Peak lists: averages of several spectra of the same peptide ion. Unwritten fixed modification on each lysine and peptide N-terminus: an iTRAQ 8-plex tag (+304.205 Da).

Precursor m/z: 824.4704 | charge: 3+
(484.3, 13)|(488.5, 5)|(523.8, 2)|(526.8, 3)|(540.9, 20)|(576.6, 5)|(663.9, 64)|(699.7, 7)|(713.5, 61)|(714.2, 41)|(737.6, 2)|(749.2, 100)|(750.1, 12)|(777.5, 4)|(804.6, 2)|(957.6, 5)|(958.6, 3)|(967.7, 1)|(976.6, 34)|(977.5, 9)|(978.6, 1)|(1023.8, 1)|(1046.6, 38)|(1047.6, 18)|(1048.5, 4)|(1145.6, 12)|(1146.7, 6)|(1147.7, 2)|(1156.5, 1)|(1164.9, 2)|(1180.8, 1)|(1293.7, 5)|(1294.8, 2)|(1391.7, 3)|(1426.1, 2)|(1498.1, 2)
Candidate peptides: {"KTEIVFVAPTGEEISSR": "fairly confident"}
PTMs: only the fixed ones; Molecular formula: C96[13C]14H183N27[15N]2O34; Calculated mass: 2470.3893 Da; Backbone bonds with an ion: 7 of 16
Ion assignments:
* 749.2 = b8^2
* 663.9 = b6^2
* 713.5 = b7^2
* 1046.6 = y10
* 540.9 = b4^2
* 1047.6 = y10+i
* 484.3 = b3^2
* 1145.6 = y11
* 1146.7 = y11+i
* 488.5 = y9^2
* 957.6 = y9-H2O
* 777.5 = y7
* 1391.7 = y13
* 958.6 = y9-H2O+i
* 1426.1 = b7
* 523.8 = y10^2
* 737.6 = b1
* 967.7 = b3

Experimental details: The sample is from Arabidopsis thaliana. Note that fragmentation was by CID. Fragment m/z values are accurate only to about 0.5.